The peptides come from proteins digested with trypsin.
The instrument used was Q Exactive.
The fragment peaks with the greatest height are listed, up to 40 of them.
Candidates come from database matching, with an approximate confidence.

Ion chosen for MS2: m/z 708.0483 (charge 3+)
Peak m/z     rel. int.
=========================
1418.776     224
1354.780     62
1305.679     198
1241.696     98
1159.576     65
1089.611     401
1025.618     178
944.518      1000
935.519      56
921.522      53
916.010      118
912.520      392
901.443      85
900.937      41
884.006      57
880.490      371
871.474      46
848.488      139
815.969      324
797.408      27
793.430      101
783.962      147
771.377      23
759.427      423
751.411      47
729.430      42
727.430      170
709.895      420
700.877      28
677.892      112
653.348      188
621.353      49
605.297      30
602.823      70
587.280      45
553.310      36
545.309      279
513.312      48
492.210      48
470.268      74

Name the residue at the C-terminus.
K (lysine).

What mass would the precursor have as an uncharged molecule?
It is 2121.123 Da, since (m/z − 1.00728) × 3 gives that value.

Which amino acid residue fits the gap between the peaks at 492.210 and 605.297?
The two peaks differ by 113.087; this matches leucine or isoleucine (L/I), residue mass 113.084.

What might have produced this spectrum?
  SFGAELVLTDPAKGM(ox)GGTVKK 99%

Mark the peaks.
793.43: y8; 921.52: y9; 1089.61: y11; 545.31: y11++; 602.82: y12++; 1305.68: y13; 653.35: y13++; 1418.78: y14; 709.90: y14++; 759.43: y15++; 815.97: y16++; 880.49: y17++; 916.01: y18++; 944.52: y19++; 492.21: b5; 605.30: b6; 729.43: y8-CH4SO; 1025.62: y11-CH4SO; 513.31: y11-CH4SO++; 1241.70: y13-CH4SO; 621.35: y13-CH4SO++; 1354.78: y14-CH4SO; 677.89: y14-CH4SO++; 700.88: y14-H2O++; 727.43: y15-CH4SO++; 848.49: y17-CH4SO++; 871.47: y17-H2O++; 884.01: y18-CH4SO++; 912.52: y19-CH4SO++; 935.52: y19-H2O++; 587.28: b6-H2O

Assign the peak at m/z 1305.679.
The ion observed at m/z 1305.679 is y13. It represents the last 13 residues (TDPAKGMGGTVKK), charge 1+.

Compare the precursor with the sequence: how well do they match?
The calculated m/z is 708.0453, so the error is +4.3 ppm.

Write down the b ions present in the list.
b5 and b6.

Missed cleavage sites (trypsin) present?
No cut occurred after K13 and K20, so the count is 2.